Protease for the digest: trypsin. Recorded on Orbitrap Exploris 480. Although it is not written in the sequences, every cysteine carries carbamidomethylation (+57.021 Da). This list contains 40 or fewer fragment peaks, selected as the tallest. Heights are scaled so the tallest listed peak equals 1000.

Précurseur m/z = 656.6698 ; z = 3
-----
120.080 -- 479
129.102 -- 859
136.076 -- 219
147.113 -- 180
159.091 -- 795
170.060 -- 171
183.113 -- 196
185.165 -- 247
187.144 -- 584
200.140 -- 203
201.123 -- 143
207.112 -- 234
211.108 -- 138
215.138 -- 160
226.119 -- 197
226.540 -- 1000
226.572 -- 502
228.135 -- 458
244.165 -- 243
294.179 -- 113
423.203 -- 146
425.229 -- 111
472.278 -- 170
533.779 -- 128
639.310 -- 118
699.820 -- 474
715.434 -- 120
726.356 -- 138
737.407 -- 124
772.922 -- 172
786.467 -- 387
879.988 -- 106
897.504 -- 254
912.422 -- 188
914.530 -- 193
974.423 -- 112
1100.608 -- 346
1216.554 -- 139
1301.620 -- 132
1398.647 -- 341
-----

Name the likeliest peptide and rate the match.
  LNLTKPPYEWSVDMFK, secure

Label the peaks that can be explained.
129.10	y_1-H2O
159.09	imm(W)
120.08	imm(F)
699.82	y_11^2+
228.14	b_2
1398.65	y_11
136.08	imm(Y)
200.14	a_2
912.42	y_7
147.11	y_1
726.36	y_6
211.11	b_2-NH3
639.31	y_5
294.18	y_2
425.23	y_3

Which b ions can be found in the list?
b2.